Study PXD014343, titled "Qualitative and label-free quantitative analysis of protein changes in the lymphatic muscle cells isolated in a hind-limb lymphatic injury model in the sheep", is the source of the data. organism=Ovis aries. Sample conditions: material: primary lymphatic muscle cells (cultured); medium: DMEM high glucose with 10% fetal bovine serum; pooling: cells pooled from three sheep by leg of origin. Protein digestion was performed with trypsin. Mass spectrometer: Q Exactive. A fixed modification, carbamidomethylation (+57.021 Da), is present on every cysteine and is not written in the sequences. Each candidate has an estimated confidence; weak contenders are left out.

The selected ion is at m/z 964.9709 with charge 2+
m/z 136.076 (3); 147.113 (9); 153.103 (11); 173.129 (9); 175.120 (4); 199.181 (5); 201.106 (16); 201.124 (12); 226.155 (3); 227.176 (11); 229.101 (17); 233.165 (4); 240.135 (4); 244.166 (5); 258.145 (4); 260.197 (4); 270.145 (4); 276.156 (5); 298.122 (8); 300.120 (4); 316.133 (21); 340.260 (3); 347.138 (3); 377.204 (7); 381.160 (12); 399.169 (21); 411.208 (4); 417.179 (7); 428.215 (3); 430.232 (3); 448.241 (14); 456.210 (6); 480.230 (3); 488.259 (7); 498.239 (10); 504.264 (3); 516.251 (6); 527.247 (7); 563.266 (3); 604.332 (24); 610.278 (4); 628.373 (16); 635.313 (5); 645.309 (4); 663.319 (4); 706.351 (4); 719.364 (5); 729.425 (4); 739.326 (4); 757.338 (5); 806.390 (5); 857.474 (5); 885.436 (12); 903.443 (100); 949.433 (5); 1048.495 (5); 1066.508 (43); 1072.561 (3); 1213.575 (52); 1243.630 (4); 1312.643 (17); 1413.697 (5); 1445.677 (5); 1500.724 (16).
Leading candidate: SIPMSTVFYPSDGVATEK, 99%
Modified residues: none; Molecular formula: C86H133N19O29S; Precursor error: +1.8 ppm; Share of listed intensity explained: 73%; Backbone bonds with an ion: 14 of 17; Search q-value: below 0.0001; Measured neutral mass: 1927.927 Da; Stretches of unproven order: S1-I2, P3-M4, G13-V14
Peak labels: 147.113 [y1] | 276.156 [y2] | 377.204 [y3] | 448.241 [y4] | 604.332 [y6] | 719.364 [y7] | 806.390 [y8] | 903.443 [y9] | 1066.508 [y10] | 1213.575 [y11] | 1312.643 [y12] | 1413.697 [y13] | 1500.724 [y14] | 201.124 [b2] | 516.251 [b5] | 258.145 [y2-H2O] | 430.232 [y4-H2O] | 885.436 [y9-H2O] | 1048.495 [y10-H2O] | 411.208 [b4-H2O] | 498.239 [b5-H2O] | 173.129 [a2] | 488.259 [a5] | 201.106 [internal-PM-CO] | 229.101 [internal-PM] | 298.122 [internal-PMS-H2O] | 300.120 [internal-PSD] | 316.133 [internal-PMS] | 417.179 [internal-PMST] | 456.210 [internal-PSDGV] | 527.247 [internal-PSDGVA] | 663.319 [internal-PMSTVF] | 136.076 [Imm-Y]